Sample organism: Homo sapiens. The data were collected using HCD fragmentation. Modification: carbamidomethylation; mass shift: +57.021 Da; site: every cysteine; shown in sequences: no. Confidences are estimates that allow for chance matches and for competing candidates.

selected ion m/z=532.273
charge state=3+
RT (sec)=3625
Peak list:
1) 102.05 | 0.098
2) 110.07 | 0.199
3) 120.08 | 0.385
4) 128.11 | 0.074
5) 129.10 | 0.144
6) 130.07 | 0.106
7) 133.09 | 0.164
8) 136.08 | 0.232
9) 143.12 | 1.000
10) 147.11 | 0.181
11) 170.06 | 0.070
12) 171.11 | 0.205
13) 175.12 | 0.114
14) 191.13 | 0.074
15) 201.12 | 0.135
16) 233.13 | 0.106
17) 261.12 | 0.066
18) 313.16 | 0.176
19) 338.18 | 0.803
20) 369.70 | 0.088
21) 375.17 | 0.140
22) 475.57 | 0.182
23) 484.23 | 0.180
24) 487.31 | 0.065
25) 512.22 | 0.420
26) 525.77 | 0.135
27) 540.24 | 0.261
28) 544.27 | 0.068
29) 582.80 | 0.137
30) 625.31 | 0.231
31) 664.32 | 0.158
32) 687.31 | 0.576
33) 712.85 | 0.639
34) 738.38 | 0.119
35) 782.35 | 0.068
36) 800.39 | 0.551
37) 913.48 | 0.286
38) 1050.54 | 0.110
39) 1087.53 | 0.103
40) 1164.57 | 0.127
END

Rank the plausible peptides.
GIPYNHLLFSDYR (confidence 0.99)

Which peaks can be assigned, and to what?
110.07: imm H, 120.08: imm F, 136.08: imm Y, 143.12: a2, 171.11: b2, 175.12: y1, 233.13: int(PY-CO), 261.12: int(PY), 338.18: y2, 375.17: int(PYN), 475.57: y11+++, 512.22: int(PYNH), 525.77: y8++, 540.24: y4, 582.80: y9++, 625.31: int(PYNHL), 664.32: y10++, 687.31: y5, 712.85: y11++, 800.39: y6, 913.48: y7, 1050.54: y8, 1164.57: y9